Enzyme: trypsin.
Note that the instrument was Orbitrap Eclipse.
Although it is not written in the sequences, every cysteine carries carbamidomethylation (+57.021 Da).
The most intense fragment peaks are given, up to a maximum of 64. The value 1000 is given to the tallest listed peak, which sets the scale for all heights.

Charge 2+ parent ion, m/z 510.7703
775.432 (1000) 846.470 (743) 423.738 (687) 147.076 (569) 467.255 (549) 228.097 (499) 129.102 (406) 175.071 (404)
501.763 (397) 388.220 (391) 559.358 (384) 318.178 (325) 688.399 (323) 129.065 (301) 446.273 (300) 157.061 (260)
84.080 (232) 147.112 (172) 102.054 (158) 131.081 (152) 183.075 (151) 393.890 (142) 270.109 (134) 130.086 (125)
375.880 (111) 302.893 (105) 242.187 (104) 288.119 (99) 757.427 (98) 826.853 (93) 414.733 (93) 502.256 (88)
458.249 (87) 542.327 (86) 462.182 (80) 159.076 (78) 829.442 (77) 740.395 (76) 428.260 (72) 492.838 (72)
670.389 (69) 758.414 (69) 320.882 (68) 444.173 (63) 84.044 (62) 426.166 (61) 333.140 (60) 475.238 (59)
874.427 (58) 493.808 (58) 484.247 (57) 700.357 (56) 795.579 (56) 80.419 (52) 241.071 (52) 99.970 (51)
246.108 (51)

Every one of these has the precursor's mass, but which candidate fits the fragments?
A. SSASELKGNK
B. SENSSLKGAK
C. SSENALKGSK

SSASELKGNK (A).

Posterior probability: 99%
Fragment matches:
- y1, 147.112
- y3, 318.178
- y4, 446.273
- y5, 559.358
- y6, 688.399
- y7, 775.432
- y7^2, 388.220
- y8, 846.470
- y8^2, 423.738
- y9^2, 467.255
- b2, 175.071
- b3, 246.108
- b4, 333.140
- b5, 462.182
- b9, 874.427
- y1-H2O, 129.102
- y1-NH3, 130.086
- y4-H2O, 428.260
- y5-NH3, 542.327
- y6-H2O, 670.389
- y7-H2O, 757.427
- y8-NH3, 829.442
- y8-H2O^2, 414.733
- y9-H2O^2, 458.249
- b2-H2O, 157.061
- b3-H2O, 228.097
- b5-H2O, 444.173
- a2, 147.076
- parent-H2O^2, 501.763
- parent-NH3^2, 502.256
- SA-CO internal, 131.081
- SA internal, 159.076
- LK internal, 242.187
- ASE-H2O internal, 270.109
- ASE internal, 288.119
- E-H2O immonium, 84.044
- K-NH3 immonium, 84.080
- E immonium, 102.054